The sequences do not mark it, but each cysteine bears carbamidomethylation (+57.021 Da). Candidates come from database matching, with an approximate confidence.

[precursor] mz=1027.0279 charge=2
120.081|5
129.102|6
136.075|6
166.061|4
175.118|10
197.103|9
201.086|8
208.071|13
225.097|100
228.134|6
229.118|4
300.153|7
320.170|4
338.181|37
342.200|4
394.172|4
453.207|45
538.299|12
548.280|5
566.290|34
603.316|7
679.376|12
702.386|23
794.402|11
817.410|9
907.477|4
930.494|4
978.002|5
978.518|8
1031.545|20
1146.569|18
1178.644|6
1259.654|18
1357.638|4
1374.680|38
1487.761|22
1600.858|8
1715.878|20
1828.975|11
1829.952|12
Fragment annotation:
175.118 y1
197.103 a2
225.097 b2
228.134 NL internal
229.118 ID internal
320.170 b3-H2O
338.181 b3
342.200 IDL internal
453.207 b4
538.299 a5
548.280 b5-H2O
566.290 b5
603.316 y5
679.376 b6
702.386 y6
794.402 b7
817.410 y7
907.477 b8
930.494 y8
1031.545 y9
1146.569 y10
1259.654 y11
1374.680 y12
1487.761 y13
1600.858 y14
1715.878 y15
Match: SHIDLIDLDTIDVSNLNR
Confidence: confident, 99%
Modified residues: none
Molecular formula: C87H145N25O32
Calculated monoisotopic mass: 2052.0487 Da
Explained intensity: 83%
Bonds covered: 13 of 17
Protein match: SUMO-activating enzyme subunit 2 (Uba2, Q9Z1F9)
Organism: Mus musculus
Measured neutral mass: 2052.041 Da
Peptide ends: one end was not made by the enzyme
Order taken from the database: S1-H2, S14-N17

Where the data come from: Origin (species): Mus musculus. enzyme=trypsin. MS instrument: Q Exactive HF | fragmentation: HCD.